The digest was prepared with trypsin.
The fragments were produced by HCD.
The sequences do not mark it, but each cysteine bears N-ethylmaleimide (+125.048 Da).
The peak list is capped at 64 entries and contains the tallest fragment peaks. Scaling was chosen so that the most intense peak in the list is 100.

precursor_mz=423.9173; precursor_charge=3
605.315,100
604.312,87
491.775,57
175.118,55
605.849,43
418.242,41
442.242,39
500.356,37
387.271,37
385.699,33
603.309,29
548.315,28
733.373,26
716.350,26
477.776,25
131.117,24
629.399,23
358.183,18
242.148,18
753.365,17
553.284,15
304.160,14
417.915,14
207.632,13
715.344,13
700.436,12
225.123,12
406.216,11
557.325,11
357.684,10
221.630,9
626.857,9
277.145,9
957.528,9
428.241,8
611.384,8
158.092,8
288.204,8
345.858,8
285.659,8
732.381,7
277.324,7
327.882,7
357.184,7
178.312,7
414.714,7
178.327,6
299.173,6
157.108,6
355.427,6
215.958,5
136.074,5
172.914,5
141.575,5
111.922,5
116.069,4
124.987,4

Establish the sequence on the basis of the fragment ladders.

The 3+ precursor ion, m/z 423.9173, has neutral mass 1268.730 Da.

For the y series, read from the C-terminus and start from water plus a proton (19.018):
y1 175.118: +156.100 = R
y2 288.204: +113.086 = L/I
y3 387.271: +99.067 = V
y4 500.356: +113.085 = L/I
y5 629.399: +129.043 = E
y6 700.436: +71.037 = A
y8 957.528: +257.092 = a mass that would fit E + Q
From the last y ion up to MH+: 312.21 = perhaps R + R

These steps get as far as [312.21][257.092]AELVLR, leaving the gaps open. Any L could be I.

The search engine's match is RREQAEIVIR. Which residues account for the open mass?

312.21: RR, 312.202 by calculation
257.092: EQ, 257.101 by calculation
Calculated mass 1268.731 Da; observed 1268.730 Da.

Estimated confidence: confident, 99%
What each peak is: 491.775 b8++, 175.118 y1, 418.242 p-NH3+++, 442.242 b7++, 500.356 y4, 387.271 y3, 385.699 b6++, 548.315 b9++, 629.399 y5, 753.365 b6-NH3, 553.284 b4-NH3, 417.915 p-H2O+++, 700.436 y6, 557.325 y9++, 221.630 b3++, 277.145 b4-NH3++, 957.528 y8, 611.384 y5-H2O, 158.092 y1-NH3, 288.204 y2, 285.659 b4++, 157.108 b2++